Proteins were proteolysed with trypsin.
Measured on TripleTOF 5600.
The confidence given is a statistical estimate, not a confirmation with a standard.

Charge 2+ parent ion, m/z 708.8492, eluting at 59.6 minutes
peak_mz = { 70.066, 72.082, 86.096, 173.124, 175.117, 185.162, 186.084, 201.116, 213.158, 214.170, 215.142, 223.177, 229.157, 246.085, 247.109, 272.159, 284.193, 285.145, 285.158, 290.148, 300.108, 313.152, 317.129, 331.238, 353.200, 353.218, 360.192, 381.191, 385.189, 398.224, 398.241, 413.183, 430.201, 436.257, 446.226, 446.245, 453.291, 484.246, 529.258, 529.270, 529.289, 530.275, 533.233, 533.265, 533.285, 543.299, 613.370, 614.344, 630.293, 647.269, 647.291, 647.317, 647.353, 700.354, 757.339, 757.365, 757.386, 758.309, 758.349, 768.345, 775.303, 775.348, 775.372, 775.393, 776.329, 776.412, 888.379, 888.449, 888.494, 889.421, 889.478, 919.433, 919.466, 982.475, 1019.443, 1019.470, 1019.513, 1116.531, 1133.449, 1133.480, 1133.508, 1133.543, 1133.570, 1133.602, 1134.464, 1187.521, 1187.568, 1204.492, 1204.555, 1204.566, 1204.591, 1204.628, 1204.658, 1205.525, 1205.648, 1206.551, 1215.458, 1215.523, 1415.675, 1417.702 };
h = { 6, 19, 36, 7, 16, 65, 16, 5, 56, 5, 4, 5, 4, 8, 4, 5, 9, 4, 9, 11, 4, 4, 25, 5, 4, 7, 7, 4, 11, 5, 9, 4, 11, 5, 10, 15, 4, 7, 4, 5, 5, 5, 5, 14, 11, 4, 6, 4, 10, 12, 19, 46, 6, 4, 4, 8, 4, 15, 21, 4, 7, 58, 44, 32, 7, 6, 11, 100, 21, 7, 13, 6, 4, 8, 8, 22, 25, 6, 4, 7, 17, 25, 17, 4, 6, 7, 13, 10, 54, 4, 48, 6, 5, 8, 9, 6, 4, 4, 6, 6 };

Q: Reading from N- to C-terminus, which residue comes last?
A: Arginine, written R.

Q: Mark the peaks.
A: 175.12: y1; 290.15: y2; 446.25: y4; 533.27: y5; 647.32: y6; 775.37: y7; 888.45: y8; 1019.51: y9; 1133.54: y10; 1204.57: y11; 213.16: b2; 284.19: b3; 398.24: b4; 529.29: b5; 630.29: y6-17; 757.37: y7-18; 758.35: y7-17; 1116.53: y10-17; 1187.57: y11-17; 185.16: a2; 700.35: prec-17^2; 186.08: internal AN; 285.16: internal VAN; 317.13: internal ANM; 72.08: imm V; 86.10: imm L/I

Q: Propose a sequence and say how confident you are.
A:
  LVANMLQNSGVDR (prob. 99%)

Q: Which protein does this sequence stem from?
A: Ribose-phosphate pyrophosphokinase (prs, A5VI17, Limosilactobacillus reuteri), residues 117 to 129.

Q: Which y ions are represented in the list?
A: y1, y2, y4, y5, y6, y7, y8, y9, y10 and y11.